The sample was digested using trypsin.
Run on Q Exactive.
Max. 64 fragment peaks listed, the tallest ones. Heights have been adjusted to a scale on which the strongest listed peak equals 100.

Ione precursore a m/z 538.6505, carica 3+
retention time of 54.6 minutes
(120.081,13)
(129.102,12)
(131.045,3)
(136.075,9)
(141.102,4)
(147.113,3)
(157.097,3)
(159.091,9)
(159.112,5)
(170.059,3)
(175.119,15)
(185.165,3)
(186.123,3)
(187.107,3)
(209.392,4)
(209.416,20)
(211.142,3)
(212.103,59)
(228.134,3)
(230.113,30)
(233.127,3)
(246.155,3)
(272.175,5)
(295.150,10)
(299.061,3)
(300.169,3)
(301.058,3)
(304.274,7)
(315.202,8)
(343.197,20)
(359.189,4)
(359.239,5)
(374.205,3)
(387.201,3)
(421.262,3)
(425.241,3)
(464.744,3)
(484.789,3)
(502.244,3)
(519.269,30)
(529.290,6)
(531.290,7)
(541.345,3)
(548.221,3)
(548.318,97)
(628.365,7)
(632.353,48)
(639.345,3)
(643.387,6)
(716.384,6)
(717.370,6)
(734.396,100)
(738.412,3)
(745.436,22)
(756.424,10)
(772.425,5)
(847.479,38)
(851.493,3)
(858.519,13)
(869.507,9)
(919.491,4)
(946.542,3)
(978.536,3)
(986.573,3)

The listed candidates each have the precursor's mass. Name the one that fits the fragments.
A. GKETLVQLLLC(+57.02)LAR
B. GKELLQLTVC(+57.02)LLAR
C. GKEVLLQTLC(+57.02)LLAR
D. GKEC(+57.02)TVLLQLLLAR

Choice A, GKETLVQLLLC(+57.02)LAR. Totals of matched b and y ions: 13 for A, 7 for B, 8 for C and 5 for D.

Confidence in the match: 99%
Matched peaks: 175.119 is y1 | 246.155 is y2 | 359.239 is y3 | 519.269 is y4 | 632.353 is y5 | 745.436 is y6 | 858.519 is y7 | 986.573 is y8 | 186.123 is b2 | 529.290 is b5 | 628.365 is b6 | 756.424 is b7 | 869.507 is b8 | 502.244 is y4-NH3 | 738.412 is b7-H2O | 851.493 is b8-H2O | 359.189 is internal KET